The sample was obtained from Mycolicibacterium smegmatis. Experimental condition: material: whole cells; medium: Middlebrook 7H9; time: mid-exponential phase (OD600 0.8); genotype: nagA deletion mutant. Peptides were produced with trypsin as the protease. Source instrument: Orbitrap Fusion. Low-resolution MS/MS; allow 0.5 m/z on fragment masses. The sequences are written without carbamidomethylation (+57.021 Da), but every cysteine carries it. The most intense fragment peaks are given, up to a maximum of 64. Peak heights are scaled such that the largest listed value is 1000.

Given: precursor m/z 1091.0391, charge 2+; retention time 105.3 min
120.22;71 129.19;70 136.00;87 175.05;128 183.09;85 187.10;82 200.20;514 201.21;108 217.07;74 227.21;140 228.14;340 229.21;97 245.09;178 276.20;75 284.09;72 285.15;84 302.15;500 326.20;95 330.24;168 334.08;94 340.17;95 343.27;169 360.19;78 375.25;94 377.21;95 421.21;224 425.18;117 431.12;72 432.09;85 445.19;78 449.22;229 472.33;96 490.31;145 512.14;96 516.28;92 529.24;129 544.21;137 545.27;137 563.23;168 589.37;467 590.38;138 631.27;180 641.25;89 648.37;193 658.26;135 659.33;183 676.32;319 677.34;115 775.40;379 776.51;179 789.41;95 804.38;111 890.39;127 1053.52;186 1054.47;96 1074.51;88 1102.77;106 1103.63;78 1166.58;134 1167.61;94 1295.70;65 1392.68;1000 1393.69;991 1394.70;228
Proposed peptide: NIDEGFIPELYDADVLTTR (99%)
Modifications: none
Chemical formula: C97H149N23O34
Calculated monoisotopic mass: 2180.0637 Da
Explained intensity: 63%
Bonds covered: 15 of 18
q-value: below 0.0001
Organism: Mycolicibacterium smegmatis
Order taken from the database: N1-I2, E4-G5, A13-D14
Peak labels: 175.05 y1, 276.20 y2, 377.21 y3, 490.31 y4, 589.37 y5, 775.40 y7, 890.39 y8, 1053.52 y9, 1166.58 y10, 1295.70 y11, 1392.68 y12, 228.14 b2, 343.27 b3, 529.24 b5, 676.32 b6, 789.41 b7, 360.19 y3-NH3, 326.20 b3-NH3, 512.14 b5-NH3, 658.26 b6-H2O, 659.33 b6-NH3, 200.20 a2, 472.33 y4-H2O or b4, 648.37 y11++ or a6, 120.22 imm(F), 136.00 imm(Y), 590.38 y5 isotope, 677.34 b6 isotope, 776.51 y7 isotope, 1054.47 y9 isotope, 1167.61 y10 isotope, 1393.69 y12 isotope